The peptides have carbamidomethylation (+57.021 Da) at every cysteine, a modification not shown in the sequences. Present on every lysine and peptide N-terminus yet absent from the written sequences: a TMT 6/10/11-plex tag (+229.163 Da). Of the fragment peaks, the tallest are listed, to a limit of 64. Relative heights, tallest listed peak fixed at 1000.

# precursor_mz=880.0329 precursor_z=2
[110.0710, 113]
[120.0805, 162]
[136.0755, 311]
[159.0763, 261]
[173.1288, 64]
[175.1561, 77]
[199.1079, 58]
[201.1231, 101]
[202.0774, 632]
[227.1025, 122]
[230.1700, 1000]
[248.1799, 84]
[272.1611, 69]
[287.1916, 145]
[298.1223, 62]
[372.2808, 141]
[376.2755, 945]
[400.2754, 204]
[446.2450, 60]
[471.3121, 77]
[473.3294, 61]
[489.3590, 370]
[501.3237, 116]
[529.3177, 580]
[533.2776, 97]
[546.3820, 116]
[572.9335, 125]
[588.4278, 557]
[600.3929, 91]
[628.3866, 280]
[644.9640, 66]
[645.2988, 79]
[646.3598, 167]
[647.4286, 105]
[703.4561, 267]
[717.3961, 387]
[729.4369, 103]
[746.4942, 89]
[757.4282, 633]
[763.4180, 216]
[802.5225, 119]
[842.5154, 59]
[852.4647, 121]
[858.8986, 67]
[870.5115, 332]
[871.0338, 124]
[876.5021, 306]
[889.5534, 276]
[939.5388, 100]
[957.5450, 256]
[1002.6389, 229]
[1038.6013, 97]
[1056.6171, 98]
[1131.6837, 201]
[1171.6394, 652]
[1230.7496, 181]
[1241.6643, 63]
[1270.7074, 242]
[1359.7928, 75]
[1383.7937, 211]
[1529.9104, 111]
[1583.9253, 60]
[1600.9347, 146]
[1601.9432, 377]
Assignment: GLEVELSVDVIK [0.60] or GLEVELSVDVLK [0.35]
Mass alone cannot separate the I and L versions.
Interpreted peaks (best match):
ion	m/z
y1	376.28
y2	489.36
y3	588.43
y4	703.46
y5	802.52
y6	889.55
y7	1002.64
y8	1131.68
y9	1230.75
y10	1359.79
b1	287.19
b2	400.28
b3	529.32
b4	628.39
b5	757.43
b6	870.51
b7	957.55
b8	1056.62
b9	1171.64
b10	1270.71
b11	1383.79
b7-H2O	939.54
b8-H2O	1038.60
a2	372.28
a3	501.32
a4	600.39
a5	729.44
a6	842.52
p-H2O²⁺	871.03
LS-CO internal	173.13
LS internal	201.12
tag ion	230.17

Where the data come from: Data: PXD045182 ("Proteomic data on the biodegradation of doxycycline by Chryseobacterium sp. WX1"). The biological material was derived from Chryseobacterium sp. P567. Sample details: strain: WX1; material: cells; time: 24 h; medium: doxycycline degradation medium. Digested with trypsin. The peptide ions were fragmented by HCD; the mass spectrometer was Orbitrap Exploris 480.